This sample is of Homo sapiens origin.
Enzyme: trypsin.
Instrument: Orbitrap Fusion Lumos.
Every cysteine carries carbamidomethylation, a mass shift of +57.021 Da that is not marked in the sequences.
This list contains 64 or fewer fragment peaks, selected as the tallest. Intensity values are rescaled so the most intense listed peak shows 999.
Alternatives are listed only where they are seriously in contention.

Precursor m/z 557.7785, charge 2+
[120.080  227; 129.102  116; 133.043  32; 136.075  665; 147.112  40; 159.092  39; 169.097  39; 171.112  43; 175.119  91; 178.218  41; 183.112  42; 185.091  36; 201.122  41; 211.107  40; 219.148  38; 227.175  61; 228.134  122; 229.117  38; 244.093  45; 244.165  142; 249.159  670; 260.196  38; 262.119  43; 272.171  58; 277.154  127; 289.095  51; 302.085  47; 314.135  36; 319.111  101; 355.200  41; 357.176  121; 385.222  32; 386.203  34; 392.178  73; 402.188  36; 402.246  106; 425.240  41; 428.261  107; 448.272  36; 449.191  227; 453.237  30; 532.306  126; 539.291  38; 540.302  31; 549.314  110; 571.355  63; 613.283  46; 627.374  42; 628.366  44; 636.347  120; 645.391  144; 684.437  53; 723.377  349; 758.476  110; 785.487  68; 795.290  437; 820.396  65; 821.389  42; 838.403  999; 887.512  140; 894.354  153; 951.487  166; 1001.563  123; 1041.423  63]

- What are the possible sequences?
  YLDSSFGLGR
ID confidence: 99%

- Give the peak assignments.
  120.08 immonium F, 136.08 immonium Y, 171.11 int. GL, 175.12 y1+, 201.12 int. LD-CO, 229.12 int. LD, 249.16 a2+, 277.15 b2+, 385.22 y4-NH3+, 392.18 b3+, 402.25 y4+, 549.31 y5+, 636.35 y6+, 723.38 y7+, 820.40 y8-H2O+, 838.40 y8+, 951.49 y9+
Probable second peptide in the scan: INEILSNALK [z=2] - 147.11 y1+, 228.13 b2+, 260.20 y2+, 357.18 b3+, 532.31 y5+, 645.39 y6+, 758.48 y7+, 887.51 y8+, 1001.56 y9+